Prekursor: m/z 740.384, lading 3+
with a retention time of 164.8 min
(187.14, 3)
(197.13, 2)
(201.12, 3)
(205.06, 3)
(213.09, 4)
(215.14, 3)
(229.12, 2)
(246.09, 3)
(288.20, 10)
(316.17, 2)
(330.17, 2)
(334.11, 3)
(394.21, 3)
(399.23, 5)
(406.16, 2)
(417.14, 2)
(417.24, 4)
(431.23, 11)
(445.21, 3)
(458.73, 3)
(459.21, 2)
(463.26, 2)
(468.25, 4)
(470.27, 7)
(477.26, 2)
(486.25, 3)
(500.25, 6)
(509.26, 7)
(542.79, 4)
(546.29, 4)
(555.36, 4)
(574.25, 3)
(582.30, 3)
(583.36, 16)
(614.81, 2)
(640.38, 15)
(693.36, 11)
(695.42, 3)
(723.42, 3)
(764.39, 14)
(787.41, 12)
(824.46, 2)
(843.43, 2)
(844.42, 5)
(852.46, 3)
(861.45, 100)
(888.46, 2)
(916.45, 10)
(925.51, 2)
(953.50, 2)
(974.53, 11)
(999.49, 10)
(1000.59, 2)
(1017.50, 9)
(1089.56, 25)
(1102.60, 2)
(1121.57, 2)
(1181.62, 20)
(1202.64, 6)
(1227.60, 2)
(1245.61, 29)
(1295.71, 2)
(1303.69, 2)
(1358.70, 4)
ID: RLEALGM(ox)ETIDIPAFEELR (confidence 0.99)
Modified residues: oxidation on M7
Calculated mass: 2218.1304 Da
Cleavages seen: 15 of 18
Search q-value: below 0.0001
Protein's organism: Chlorobaculum tepidum
Measured neutral mass: 2218.130 Da
Explained peaks: internal TI-CO at 187.14 | internal TI-H2O at 197.13 | internal ID-CO at 201.12 | internal GM(ox) at 205.06 | internal TI at 215.14 | internal ID at 229.12 | y2 at 288.20 | internal PAF at 316.17 | internal TID at 330.17 | internal GM(ox)E at 334.11 | b7++ at 394.21 | b3 at 399.23 | internal FEE at 406.16 | y3 at 417.24 | y7++ at 431.23 | internal PAFE at 445.21 | b8++ at 458.73 | internal ETID at 459.21 | b4 at 470.27 | b9-H2O++ at 500.25 | b9++ at 509.26 | y4 at 546.29 | a5 at 555.36 | internal PAFEE at 574.25 | b5 at 583.36 | b6 at 640.38 | y5 at 693.36 | b7-CH4SO at 723.42 | y6 at 764.39 | b7 at 787.41 | y7-H2O at 843.43 | y7-NH3 at 844.42 | b8-CH4SO at 852.46 | y7 at 861.45 | a8 at 888.46 | b8 at 916.45 | b9-CH4SO at 953.50 | y8 at 974.53 | b9-H2O at 999.49 | b9 at 1017.50 | y9 at 1089.56 | b11-CH4SO at 1181.62 | y10 at 1202.64 | b11-H2O at 1227.60 | b11 at 1245.61 | y11 at 1303.69 | b12 at 1358.70

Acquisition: organism=Chlorobaculum tepidum TLS. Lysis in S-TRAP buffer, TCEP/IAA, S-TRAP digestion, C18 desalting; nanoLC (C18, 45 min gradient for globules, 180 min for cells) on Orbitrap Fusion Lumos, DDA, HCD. Conditions of this sample: material: whole cell lysate; time: 40 hours post incubation. Proteins were subjected to digestion with trypsin. Fragmentation was done with HCD.